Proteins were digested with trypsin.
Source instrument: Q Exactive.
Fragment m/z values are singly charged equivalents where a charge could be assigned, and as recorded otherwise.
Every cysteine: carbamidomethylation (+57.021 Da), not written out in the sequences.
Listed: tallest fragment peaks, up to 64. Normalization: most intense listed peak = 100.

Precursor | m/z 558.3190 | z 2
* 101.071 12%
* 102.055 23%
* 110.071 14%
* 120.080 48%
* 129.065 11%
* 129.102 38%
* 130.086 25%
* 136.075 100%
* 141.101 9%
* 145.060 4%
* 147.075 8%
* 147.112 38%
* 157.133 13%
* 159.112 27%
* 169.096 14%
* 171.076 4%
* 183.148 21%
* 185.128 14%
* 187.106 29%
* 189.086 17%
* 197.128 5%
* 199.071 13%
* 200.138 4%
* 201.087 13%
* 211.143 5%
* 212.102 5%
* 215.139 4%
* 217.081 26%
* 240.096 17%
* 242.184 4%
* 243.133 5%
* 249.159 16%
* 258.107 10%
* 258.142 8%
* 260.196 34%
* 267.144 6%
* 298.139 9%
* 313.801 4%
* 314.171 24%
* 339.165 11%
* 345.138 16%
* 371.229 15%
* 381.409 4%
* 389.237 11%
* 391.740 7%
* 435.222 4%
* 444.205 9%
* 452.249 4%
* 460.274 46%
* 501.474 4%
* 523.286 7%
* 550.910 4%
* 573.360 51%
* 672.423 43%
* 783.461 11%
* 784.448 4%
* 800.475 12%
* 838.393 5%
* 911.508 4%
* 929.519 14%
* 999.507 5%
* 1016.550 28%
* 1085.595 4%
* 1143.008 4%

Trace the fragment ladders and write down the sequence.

The uncharged mass of the precursor at m/z 558.3190 (2+) is 1114.623 Da.

Reading the y ions from the C-terminus, with water plus a proton (19.018) as the start:
y1 147.112: +128.094 = K
y2 260.196: +113.084 = L/I
y3 389.237: +129.041 = E
y4 460.274: +71.037 = A
y5 573.360: +113.086 = L/I
y6 672.423: +99.063 = V
y7 800.475: +128.052 = Q
y8 929.519: +129.044 = E
y9 1016.550: +87.031 = S
From the final y ion to the full peptide (MH+): 99.08 = V

b series, N-terminal end first, starting from the mass of a proton (1.007):
b 187.106: +186.099 = possibly W, or S + V (order not shown)
b 444.205: +257.099 = possibly A + W, or C(+57.02) + P, or E + Q (order not shown)

It matches VSEQVLAELK, which is 1114.623 Da by calculation. These steps cannot tell L from I.

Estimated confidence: 99%
Labelled peaks: 573.360 is y5, 460.274 is y4, 672.423 is y6, 147.112 is y1, 129.102 is y1-H2O, 260.196 is y2, 187.106 is b2, 1016.550 is y9, 159.112 is a2, 217.081 is int. SE, 130.086 is y1-NH3, 314.171 is int. LAE, 102.055 is imm(E), 240.096 is int. EQ-H2O, 189.086 is int. SE-CO, 345.138 is int. SEQ, 371.229 is y3-H2O, 929.519 is y8, 185.128 is int. LA, 169.096 is b2-H2O, 199.071 is int. SE-H2O, 157.133 is int. LA-CO, 201.087 is int. AE, 800.475 is y7, 101.071 is imm(Q), 389.237 is y3, 783.461 is y7-NH3, 258.107 is int. EQ, 298.139 is b3-H2O, 444.205 is b4, 391.740 is y7-H2O^2, 243.133 is int. EL, 215.139 is int. EL-CO, 911.508 is y8-H2O, 242.184 is y2-H2O